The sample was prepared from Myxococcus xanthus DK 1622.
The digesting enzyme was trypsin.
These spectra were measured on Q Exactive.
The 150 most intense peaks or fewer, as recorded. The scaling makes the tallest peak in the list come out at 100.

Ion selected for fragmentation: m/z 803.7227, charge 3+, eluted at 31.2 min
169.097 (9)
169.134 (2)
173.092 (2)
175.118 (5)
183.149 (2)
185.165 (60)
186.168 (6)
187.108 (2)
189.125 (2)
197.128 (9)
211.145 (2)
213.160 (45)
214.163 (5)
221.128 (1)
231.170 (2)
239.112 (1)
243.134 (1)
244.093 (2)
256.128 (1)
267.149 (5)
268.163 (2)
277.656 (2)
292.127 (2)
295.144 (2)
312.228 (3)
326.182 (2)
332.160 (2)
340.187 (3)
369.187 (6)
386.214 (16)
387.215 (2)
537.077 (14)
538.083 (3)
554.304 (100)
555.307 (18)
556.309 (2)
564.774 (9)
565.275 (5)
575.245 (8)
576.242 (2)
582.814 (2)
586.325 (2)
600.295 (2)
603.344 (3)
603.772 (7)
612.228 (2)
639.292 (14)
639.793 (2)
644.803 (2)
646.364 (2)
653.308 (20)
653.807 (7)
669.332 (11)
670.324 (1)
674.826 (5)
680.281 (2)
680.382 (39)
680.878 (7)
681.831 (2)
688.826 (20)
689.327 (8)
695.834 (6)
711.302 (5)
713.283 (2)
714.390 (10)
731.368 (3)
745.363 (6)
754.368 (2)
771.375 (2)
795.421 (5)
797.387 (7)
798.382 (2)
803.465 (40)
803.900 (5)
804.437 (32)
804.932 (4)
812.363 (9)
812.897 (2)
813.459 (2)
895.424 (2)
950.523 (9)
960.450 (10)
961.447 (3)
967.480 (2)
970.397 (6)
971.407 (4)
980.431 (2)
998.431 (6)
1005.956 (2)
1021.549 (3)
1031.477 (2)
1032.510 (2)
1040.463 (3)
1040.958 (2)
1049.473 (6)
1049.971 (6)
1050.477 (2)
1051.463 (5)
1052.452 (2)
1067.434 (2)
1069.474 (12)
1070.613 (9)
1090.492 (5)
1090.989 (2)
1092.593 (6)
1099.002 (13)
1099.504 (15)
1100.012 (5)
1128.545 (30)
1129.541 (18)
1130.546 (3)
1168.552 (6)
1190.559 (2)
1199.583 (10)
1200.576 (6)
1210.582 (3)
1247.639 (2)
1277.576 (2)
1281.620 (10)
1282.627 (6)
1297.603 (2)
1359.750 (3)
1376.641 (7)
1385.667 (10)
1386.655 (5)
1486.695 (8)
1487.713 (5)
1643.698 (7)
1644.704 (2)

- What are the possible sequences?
  IVVSSDNAHTWAPAYQDPAPGGR
Certainty: secure
Runners-up: none

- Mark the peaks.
  169.097 = int AP; 175.118 = y(1); 185.165 = a(2); 186.168 = a(2) isotope; 187.108 = int VS; 213.160 = b(2); 214.163 = b(2) isotope; 239.112 = int HT; 244.093 = int QD; 277.656 = y(6)(2+); 292.127 = int YQ; 312.228 = b(3); 332.160 = int PAY; 369.187 = y(4)-NH3; 386.214 = y(4); 387.215 = y(4) isotope; 554.304 = y(6); 555.307 = y(6) isotope; 556.309 = y(6) 2nd isotope; 564.774 = y(11)(2+); 565.275 = y(11)(2+) isotope; 575.245 = int PAYQD; 600.295 = y(12)(2+); 669.332 = y(7); 797.387 = y(8); 960.450 = y(9); 961.447 = y(9) isotope; 1005.956 = y(19)(2+); 1040.463 = y(20)-H2O(2+); 1040.958 = y(20)-H2O(2+) isotope; 1049.473 = y(20)(2+); 1049.971 = y(20)(2+) isotope; 1050.477 = y(20)(2+) 2nd isotope; 1090.492 = y(21)-NH3(2+); 1090.989 = y(21)-NH3(2+) isotope; 1099.002 = y(21)(2+); 1099.504 = y(21)(2+) isotope; 1100.012 = y(21)(2+) 2nd isotope; 1128.545 = y(11); 1129.541 = y(11) isotope; 1130.546 = y(11) 2nd isotope; 1199.583 = y(12); 1200.576 = y(12) isotope; 1210.582 = b(11); 1281.620 = b(12); 1282.627 = b(12) isotope; 1385.667 = y(13); 1486.695 = y(14)

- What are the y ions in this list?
  y1, y4, y6, y7, y8, y9, y11, y12, y13, y14, y19, y20 and y21.